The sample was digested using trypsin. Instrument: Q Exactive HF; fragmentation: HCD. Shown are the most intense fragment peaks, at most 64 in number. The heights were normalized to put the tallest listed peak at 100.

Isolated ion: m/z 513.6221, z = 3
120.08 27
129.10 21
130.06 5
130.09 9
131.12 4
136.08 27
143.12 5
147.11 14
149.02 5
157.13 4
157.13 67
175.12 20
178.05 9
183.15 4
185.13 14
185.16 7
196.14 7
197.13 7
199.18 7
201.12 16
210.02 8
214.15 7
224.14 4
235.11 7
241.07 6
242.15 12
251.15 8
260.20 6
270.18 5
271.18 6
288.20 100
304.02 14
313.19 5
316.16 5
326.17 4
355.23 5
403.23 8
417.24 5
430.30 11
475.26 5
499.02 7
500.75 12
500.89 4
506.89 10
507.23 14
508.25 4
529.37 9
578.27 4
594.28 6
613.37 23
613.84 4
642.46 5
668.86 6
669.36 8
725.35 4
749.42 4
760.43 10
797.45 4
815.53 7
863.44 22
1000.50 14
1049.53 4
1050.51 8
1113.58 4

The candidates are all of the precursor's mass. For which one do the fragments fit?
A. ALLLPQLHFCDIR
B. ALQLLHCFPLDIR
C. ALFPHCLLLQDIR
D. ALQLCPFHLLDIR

ALQLLHCFPLDIR, candidate B. b and y ion matches: 4 for A, 12 for B, 4 for C and 7 for D.

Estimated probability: 99%
Peak identities: 120.08 = imm F, 157.13 = a2, 175.12 = y1, 185.13 = b2, 214.15 = int(LQ-28), 241.07 = int(HC), 242.15 = int(LQ), 251.15 = int(LH), 271.18 = y2-17, 288.20 = y2, 313.19 = b3, 326.17 = int(PLD), 355.23 = int(LQL), 403.23 = y3, 500.75 = y8^2+, 613.37 = y5, 613.84 = y10^2+, 668.86 = y11-18^2+, 669.36 = y11-17^2+, 760.43 = y6, 863.44 = y7, 1000.50 = y8, 1113.58 = y9